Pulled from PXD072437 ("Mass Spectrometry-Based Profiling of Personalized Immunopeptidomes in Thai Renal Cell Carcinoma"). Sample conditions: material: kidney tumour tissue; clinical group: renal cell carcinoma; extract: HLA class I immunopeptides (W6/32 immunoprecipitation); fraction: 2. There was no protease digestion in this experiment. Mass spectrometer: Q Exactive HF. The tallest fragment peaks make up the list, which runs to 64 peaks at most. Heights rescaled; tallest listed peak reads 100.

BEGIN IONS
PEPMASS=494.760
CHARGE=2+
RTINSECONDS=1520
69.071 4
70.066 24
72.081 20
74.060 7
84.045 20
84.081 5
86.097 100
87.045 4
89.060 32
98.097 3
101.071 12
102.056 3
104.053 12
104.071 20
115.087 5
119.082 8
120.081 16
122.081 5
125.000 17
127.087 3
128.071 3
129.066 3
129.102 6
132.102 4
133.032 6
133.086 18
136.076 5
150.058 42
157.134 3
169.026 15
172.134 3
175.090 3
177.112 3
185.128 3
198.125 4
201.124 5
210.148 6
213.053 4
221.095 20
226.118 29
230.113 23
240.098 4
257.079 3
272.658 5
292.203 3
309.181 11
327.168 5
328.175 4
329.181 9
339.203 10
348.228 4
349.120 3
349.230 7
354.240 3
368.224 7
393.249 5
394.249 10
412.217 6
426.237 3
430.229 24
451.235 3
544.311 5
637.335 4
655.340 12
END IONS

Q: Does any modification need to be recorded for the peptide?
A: No, there is none to report.

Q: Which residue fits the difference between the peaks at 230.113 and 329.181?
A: Difference 99.068, in line with valine (V) (residue mass 99.068).

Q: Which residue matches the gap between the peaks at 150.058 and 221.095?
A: The gap equals 71.037 and corresponds to alanine (A), which has a residue mass of 71.037.

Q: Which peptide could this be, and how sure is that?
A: {"TQVTPQIAM": 0.99}

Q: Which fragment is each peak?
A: 86.097 [immonium L/I], 150.058 [y1], 226.118 [internal PQ], 430.229 [b4], 70.066 [immonium P], 230.113 [b2], 72.081 [immonium V], 84.045 [immonium Q-NH3], 221.095 [y2], 104.053 [immonium M], 655.340 [b6], 101.071 [immonium Q], 339.203 [internal PQI], 329.181 [b3], 74.060 [a1], 412.217 [b4-H2O], 201.124 [internal VT], 327.168 [internal TPQ], 198.125 [internal PQ-CO], 637.335 [b6-H2O], 157.134 [internal IA-CO], 426.237 [internal QVTP], 185.128 [internal IA]

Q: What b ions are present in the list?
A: b2, b3, b4 and b6.

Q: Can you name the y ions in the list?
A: y1 and y2.

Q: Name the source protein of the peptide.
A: Arginine/serine-rich coiled-coil protein 2 (RSRC2, Q7L4I2), residues 287 to 295.